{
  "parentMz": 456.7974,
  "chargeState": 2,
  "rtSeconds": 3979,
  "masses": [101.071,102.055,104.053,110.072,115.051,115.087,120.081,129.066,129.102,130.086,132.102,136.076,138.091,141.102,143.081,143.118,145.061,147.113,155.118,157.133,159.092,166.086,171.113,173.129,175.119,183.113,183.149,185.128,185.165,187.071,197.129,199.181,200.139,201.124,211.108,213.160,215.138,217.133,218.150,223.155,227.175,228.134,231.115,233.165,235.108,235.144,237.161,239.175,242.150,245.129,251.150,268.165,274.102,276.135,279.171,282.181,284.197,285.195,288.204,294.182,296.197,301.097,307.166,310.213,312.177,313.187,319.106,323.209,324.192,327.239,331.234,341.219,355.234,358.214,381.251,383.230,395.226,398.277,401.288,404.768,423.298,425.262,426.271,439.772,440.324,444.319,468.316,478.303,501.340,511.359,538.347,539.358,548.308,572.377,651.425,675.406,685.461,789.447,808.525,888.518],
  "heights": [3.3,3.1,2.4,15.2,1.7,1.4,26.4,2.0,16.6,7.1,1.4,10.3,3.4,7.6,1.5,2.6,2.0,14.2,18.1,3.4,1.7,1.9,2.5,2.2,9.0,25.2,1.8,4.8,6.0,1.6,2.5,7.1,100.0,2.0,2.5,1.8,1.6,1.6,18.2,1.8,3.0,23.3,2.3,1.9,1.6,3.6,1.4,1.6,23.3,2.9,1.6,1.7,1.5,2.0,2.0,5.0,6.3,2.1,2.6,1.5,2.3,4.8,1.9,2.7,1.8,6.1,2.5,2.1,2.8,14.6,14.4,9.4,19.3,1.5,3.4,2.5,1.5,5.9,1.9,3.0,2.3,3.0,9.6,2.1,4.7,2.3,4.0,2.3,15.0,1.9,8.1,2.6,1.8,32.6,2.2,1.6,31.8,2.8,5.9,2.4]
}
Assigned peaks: y1 147.113; y2 218.150; y3 331.234; y4 444.319; y5 501.340; y6 572.377; y7 685.461; b2 228.134; b3 341.219; y1-H2O 129.102; y1-NH3 130.086; y2-NH3 201.124; b2-NH3 211.108; b3-H2O 323.209; b3-NH3 324.192; b4-NH3 395.226; a2 200.139; internal AG-CO 101.071; internal AG 129.066; internal GL-CO 143.118; internal LA-CO 157.133; internal GL 171.113; internal LA 185.128; internal LL-CO 199.181; internal LL 227.175; internal LAG 242.150; internal GLL 284.197; internal LLAG 355.234
Potential peptides:
  NLLAGLLAK	99%
PTMs: none; Molecular formula: C42H77N11O11; Calculated monoisotopic mass: 911.5804 Da; Share of listed intensity explained: 55%; Bond coverage: 7 of 8; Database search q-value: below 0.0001; Precursor neutral mass: 911.580 Da

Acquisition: The sample is from Drosophila melanogaster. Proteins were proteolysed with trypsin. The fragmentation method was HCD, and the measurements were made on Q Exactive.